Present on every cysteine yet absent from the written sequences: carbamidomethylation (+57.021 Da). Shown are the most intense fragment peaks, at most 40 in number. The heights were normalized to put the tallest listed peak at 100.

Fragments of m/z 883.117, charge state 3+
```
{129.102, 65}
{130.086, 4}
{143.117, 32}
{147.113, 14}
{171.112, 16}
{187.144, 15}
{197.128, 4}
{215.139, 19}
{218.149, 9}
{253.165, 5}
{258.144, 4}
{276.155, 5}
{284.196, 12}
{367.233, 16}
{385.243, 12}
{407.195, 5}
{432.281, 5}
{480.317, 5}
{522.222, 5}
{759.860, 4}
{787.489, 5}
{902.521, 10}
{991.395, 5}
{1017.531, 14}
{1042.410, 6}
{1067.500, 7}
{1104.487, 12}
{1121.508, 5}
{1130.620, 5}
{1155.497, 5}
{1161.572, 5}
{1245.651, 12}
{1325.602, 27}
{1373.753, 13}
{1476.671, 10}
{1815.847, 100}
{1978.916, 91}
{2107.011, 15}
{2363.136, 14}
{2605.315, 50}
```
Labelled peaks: y1-H2O 129.102, y1-NH3 130.086, immonium K(ac) 143.117, y1 147.113, y2 218.149, y7-H2O^2+ 385.243, y4 432.281, y7 787.489, y8 902.521, b8 991.395, y9 1017.531, b9 1104.487, y10 1130.620, y11 1245.651, y12 1373.753
Top hit: KLEDECSELK[+42.0106]KDIDDLELTLAK
Confidence: 0.65
Also possible: K[+42.0106]LEDECSELKKDIDDLELTLAK (0.30)

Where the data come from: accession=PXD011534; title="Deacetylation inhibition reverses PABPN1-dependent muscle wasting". The sample is from Mus musculus. Proteins were subjected to digestion with trypsin. The peptides were measured on Q Exactive.